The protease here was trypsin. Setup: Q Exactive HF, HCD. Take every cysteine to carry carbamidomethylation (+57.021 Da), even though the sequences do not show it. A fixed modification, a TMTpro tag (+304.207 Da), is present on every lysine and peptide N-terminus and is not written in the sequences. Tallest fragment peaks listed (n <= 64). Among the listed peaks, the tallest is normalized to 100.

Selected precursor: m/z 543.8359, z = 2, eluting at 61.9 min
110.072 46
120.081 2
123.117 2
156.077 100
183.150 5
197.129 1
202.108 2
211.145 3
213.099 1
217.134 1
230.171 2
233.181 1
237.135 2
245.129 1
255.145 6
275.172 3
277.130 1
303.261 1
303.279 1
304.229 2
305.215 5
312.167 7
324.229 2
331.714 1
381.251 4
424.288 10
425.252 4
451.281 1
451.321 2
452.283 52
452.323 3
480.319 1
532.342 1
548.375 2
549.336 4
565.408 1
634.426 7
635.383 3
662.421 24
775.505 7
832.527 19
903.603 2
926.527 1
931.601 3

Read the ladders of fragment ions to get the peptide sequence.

The precursor has m/z 543.8359 and charge 2+, which gives a neutral mass of 1085.657 Da.

y series, C-terminal residue first, counted from water plus a proton (19.018):
y1 156.077: +137.059 = H
y2 255.145: +99.068 = V
y3 312.167: +57.022 = G
y4 425.252: +113.085 = L/I
y6 635.383: +210.131 = possibly L/I + P (order not shown)
Mass difference, last y ion to MH+: 451.28 = F with the terminal +304.21

b series, N-terminal end first, starting from the mass of a proton (1.007):
b1 452.283: +451.276 = F with the terminal +304.21
b2 549.336: +97.053 = P
b3 662.421: +113.085 = L/I
b4 775.505: +113.084 = L/I
b5 832.527: +57.022 = G
b6 931.601: +99.074 = V
How far from the last b ion to MH+ minus water? 137.05 = H

The peptide FPILGVH is the match, with a theoretical mass of 1085.656 Da. Note that the steps do not separate L from I.

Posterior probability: 0.99
Fragment assignments: 110.07 immonium H, 120.08 immonium F, 156.08 y1, 183.15 internal-PI-28, 211.15 internal-PI, 237.14 y2-18, 255.15 y2, 305.22 intact tag, 312.17 y3, 324.23 internal-PIL, 381.25 internal-PILG, 424.29 a1, 425.25 y4, 452.28 b1, 480.32 internal-PILGV, 549.34 b2, 634.43 a3, 635.38 y6, 662.42 b3, 775.51 b4, 832.53 b5, 903.60 a6, 931.60 b6